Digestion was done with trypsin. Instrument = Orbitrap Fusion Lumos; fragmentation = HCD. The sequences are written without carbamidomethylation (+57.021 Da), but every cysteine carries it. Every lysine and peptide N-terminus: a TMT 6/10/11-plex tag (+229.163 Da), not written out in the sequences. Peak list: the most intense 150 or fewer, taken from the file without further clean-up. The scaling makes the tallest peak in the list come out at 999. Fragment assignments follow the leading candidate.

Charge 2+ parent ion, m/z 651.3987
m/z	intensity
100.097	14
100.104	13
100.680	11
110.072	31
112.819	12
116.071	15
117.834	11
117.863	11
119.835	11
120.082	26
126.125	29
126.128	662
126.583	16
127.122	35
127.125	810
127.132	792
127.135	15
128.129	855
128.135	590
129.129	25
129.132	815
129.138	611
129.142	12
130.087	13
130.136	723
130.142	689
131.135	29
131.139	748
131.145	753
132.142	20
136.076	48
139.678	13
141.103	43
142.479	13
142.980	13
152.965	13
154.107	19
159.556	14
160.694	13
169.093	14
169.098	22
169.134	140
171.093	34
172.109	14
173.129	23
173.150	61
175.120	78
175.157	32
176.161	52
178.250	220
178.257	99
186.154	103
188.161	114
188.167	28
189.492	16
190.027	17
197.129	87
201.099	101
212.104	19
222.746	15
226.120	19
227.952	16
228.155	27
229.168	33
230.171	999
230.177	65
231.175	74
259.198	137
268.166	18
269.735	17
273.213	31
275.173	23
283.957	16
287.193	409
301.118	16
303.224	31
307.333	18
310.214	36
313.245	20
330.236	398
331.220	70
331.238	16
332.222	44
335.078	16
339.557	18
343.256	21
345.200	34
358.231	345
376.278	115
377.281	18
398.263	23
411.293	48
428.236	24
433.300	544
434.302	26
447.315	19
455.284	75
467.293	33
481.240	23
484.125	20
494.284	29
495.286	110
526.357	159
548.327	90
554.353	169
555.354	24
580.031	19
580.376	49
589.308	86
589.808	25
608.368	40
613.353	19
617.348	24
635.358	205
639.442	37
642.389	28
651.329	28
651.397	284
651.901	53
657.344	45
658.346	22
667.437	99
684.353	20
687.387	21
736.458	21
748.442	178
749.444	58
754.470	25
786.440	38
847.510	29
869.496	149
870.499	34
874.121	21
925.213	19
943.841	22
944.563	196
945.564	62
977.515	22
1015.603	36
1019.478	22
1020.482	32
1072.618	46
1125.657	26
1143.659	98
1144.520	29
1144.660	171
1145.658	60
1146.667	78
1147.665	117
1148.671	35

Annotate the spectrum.
| m/z | ion |
|---|---|
| 376.278 | y1 |
| 433.300 | y2 |
| 548.327 | y3 |
| 635.358 | y4 |
| 748.442 | y5 |
| 847.510 | y6 |
| 944.563 | y7 |
| 1015.603 | y8 |
| 287.193 | b1 |
| 358.231 | b2 |
| 455.284 | b3 |
| 554.353 | b4 |
| 667.437 | b5 |
| 754.470 | b6 |
| 869.496 | b7 |
| 617.348 | y4-H2O |
| 736.458 | b6-H2O |
| 259.198 | a1 |
| 330.236 | a2 |
| 526.357 | a4 |
| 639.442 | a5 |
| 642.389 | p-H2O++ |
| 651.397 | p++ |
| 141.103 | int(AP-CO) |
| 169.098 | int(AP) |
| 169.134 | int(PV-CO) |
| 197.129 | int(PV) |
| 268.166 | int(APV) |
| 310.214 | int(PVL) |
| 230.171 | intact tag |
| 126.125 | tag reporter |
| 126.128 | tag reporter |
| 127.122 | tag reporter |
| 127.125 | tag reporter |
| 127.132 | tag reporter |
| 127.135 | tag reporter |
| 128.129 | tag reporter |
| 128.135 | tag reporter |
| 129.129 | tag reporter |
| 129.132 | tag reporter |
| 129.138 | tag reporter |
| 129.142 | tag reporter |
| 130.136 | tag reporter |
| 130.142 | tag reporter |
| 131.135 | tag reporter |
| 131.139 | tag reporter |
| 131.145 | tag reporter |
| 132.142 | tag reporter 13C |
| 231.175 | intact tag 13C |
| 331.238 | a2 13C |
| 377.281 | y1 13C |
| 434.302 | y2 13C |
| 555.354 | b4 13C |
| 651.901 | p++ 13C |
| 749.444 | y5 13C |
| 870.499 | b7 13C |
| 945.564 | y7 13C |

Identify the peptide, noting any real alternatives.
{"GAPVLSDGK": "confident"}

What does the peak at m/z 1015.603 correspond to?
The peak at m/z 1015.603 comes from y8, that is, the last 8 residues (APVLSDGK), charge 1+.

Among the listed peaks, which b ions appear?
b1, b2, b3, b4, b5, b6 and b7.

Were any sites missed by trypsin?
Zero.

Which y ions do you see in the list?
y1, y2, y3, y4, y5, y6, y7 and y8.